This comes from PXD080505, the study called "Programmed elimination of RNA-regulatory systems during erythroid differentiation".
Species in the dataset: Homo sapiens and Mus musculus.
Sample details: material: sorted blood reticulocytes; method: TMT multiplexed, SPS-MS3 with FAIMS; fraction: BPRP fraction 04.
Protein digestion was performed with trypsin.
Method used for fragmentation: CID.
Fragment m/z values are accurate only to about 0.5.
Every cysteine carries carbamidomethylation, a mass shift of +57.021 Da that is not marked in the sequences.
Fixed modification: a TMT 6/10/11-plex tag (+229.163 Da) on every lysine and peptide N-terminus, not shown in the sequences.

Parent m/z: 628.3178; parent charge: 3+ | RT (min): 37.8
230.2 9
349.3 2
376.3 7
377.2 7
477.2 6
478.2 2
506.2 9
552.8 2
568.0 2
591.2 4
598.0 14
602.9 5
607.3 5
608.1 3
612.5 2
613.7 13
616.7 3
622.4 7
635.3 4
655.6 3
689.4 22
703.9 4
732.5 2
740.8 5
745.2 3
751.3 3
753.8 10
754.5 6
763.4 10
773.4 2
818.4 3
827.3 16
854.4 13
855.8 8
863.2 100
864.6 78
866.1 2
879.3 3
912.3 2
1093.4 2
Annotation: no assignments
Best hit: not identified
Measured neutral mass: 1881.932 Da